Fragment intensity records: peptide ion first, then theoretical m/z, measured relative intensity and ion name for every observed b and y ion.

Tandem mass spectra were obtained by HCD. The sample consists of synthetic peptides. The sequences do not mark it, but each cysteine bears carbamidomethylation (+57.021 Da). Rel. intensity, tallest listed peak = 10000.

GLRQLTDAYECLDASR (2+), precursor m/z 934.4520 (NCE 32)
(175.1190,3076) <y1>
(327.2139,2307) <b3>
(333.1881,10000) <y3>
(721.3298,1538) <y6>
(784.4312,8462) <b7>
(850.3723,769) <y7>
(855.4683,769) <b8>
(1013.4357,769) <y8>
(1018.5316,1538) <b9>
(1084.4728,7690) <y9>
(1147.5742,2307) <b10>
(1199.4998,769) <y10>
(1300.5474,3076) <y11>
(1535.7158,4614) <b13>
(1541.6901,769) <y13>

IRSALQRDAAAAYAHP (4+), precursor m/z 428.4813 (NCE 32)
(116.0706,1000) <y1>
(244.1186,600) <y4²⁺>
(253.1295,1700) <y2>
(270.1924,400) <b2>
(279.6372,200) <y5²⁺>
(314.1823,600) <b8³⁺>
(324.1666,2000) <y3>
(357.2245,300) <b3>
(413.2563,400) <b7²⁺>
(428.2616,2300) <b4>
(470.7698,9102) <b8²⁺>
(487.2299,3501) <y4>
(506.2883,6802) <b9²⁺>
(541.8069,10000) <b10²⁺>
(558.2671,2000) <y5>
(577.3254,8101) <b11²⁺>
(612.8440,2200) <b12²⁺>
(629.3042,700) <y6>
(694.3757,500) <b13²⁺>
(729.8942,400) <b14²⁺>

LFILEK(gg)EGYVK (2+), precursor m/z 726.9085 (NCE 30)
(147.1128,1300) <y1>
(246.1812,900) <y2>
(261.1598,10000) <b2>
(374.2438,3201) <b3>
(409.2445,400) <y3>
(466.2660,1700) <y4>
(483.7482,300) <y7²⁺>
(487.3279,300) <b4>
(540.2902,1801) <y8²⁺>
(595.3086,1801) <y5>
(596.8323,2200) <y9²⁺>
(616.3705,200) <b5>
(670.3665,1200) <y10²⁺>
(837.4465,3401) <y6>
(858.5084,300) <b6>
(966.4891,5898) <y7>
(987.5510,300) <b7>
(1044.5724,200) <b8>
(1079.5731,9102) <y8>
(1192.6572,4600) <y9>
(1207.6357,200) <b9>
(1306.7042,200) <b10>
(1339.7256,400) <y10>

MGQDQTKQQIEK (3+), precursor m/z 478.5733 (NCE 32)
(147.1128,5200) <y1>
(189.0692,1300) <b2>
(276.1554,3799) <y2>
(317.1278,300) <b3>
(389.2395,1700) <y3>
(432.1548,300) <b4>
(501.7826,600) <y8²⁺>
(517.2980,900) <y4>
(559.2960,2200) <y9²⁺>
(623.3253,800) <y10²⁺>
(645.3566,1000) <y5>
(651.8361,10000) <y11²⁺>
(773.4516,1100) <y6>
(874.4993,1600) <y7>
(1002.5579,400) <y8>
(1117.5848,1500) <y9>

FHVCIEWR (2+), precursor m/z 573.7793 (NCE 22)
(175.1190,300) <y1>
(285.1346,8398) <b2>
(361.1983,1899) <y2>
(384.2030,3101) <b3>
(490.2408,600) <y3>
(500.2451,4900) <y7²⁺>
(544.2336,400) <b4>
(603.3250,700) <y4>
(657.3177,400) <b5>
(763.3556,4700) <y5>
(786.3604,1600) <b6>
(862.4240,10000) <y6>

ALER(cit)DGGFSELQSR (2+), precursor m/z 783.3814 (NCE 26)
(175.1190,900) <y1>
(185.1284,5000) <b2>
(262.1510,3701) <y2>
(314.1711,2900) <b3>
(390.2096,3501) <y3>
(471.2562,900) <b4>
(490.7434,100) <y9²⁺>
(503.2936,3401) <y4>
(548.2569,200) <y10²⁺>
(586.2831,1100) <b5>
(626.7994,1600) <y11²⁺>
(632.3362,2300) <y5>
(643.3046,200) <b6>
(691.3207,2300) <y12²⁺>
(700.3260,200) <b7>
(719.3682,7002) <y6>
(747.8628,500) <y13²⁺>
(847.3945,500) <b8>
(866.4366,2700) <y7>
(923.4581,2600) <y8>
(934.4265,100) <b9>
(980.4796,7202) <y9>
(1063.4691,200) <b10>
(1095.5065,10000) <y10>
(1176.5531,300) <b11>
(1252.5917,1200) <y11>
(1304.6117,200) <b12>
(1381.6343,500) <y12>